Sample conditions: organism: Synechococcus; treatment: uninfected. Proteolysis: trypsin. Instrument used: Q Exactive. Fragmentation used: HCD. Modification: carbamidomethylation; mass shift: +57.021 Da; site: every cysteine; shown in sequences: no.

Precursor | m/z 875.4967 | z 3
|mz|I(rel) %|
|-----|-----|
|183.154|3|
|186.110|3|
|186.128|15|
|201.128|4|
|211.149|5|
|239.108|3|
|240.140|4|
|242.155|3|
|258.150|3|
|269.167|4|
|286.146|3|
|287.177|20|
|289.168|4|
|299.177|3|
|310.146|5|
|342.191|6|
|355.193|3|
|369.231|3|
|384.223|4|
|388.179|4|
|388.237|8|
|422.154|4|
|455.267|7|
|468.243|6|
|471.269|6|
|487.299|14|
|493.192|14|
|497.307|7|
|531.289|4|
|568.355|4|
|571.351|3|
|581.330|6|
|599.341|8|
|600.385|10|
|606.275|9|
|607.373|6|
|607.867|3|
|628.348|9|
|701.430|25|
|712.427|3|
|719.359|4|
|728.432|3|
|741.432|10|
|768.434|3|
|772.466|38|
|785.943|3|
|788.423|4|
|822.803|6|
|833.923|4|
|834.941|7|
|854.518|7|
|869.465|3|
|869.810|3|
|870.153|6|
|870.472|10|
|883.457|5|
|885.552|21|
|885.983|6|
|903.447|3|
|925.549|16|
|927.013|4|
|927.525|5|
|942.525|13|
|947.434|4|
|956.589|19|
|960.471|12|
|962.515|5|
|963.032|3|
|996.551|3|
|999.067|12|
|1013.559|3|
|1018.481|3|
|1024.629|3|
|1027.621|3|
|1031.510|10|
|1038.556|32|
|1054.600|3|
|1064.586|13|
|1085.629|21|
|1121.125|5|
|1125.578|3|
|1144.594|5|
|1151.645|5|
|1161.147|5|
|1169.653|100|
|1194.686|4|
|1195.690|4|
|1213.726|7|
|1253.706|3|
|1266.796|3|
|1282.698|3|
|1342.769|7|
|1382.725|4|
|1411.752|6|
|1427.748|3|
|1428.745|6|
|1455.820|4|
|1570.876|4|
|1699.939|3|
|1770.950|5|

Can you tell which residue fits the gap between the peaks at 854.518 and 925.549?
Peak-to-peak difference 71.031; matches alanine (A), residue mass 71.037.

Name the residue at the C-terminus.
Arginine (R).

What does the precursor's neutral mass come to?
Computed: 2623.468 Da. Method: (m/z − 1.00728) × 3.

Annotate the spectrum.
487.30 (y4) | 600.39 (y5) | 701.43 (y6) | 772.47 (y7) | 885.55 (y8) | 956.59 (y9) | 1085.63 (y10) | 1213.73 (y11) | 607.37 (y11 2+) | 1342.77 (y12) | 728.43 (y13 2+) | 1570.88 (y14) | 785.94 (y14 2+) | 1699.94 (y15) | 1770.95 (y16) | 885.98 (y16 2+) | 942.53 (y17 2+) | 999.07 (y18 2+) | 1064.59 (y19 2+) | 1121.13 (y20 2+) | 1169.65 (y21 2+) | 822.80 (y22 3+) | 384.22 (b4) | 497.31 (b5) | 628.35 (b6) | 741.43 (b7) | 854.52 (b8) | 925.55 (b9) | 1054.60 (b10) | 1282.70 (b12) | 1411.75 (b13) | 834.94 (b15 2+) | 870.47 (b16 2+) | 927.01 (b17 2+) | 962.52 (b18 2+) | 1161.15 (y21-NH3 2+) | 1253.71 (y23-NH3 2+) | 869.81 (parent-NH3 3+) | 455.27 (internal PLMI) | 568.36 (internal PLMII)

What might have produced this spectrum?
{"TGKPLMIIAEDIEKEALATLVVNR": "high, 99%"}
Further peaks fit a co-eluting peptide: SLLDGLIPELLDPQAR (2+, m/z 875.49): 471.27 (y4) | 599.34 (b6) | 712.43 (b7) | 1038.56 (y9) | 1151.65 (y10)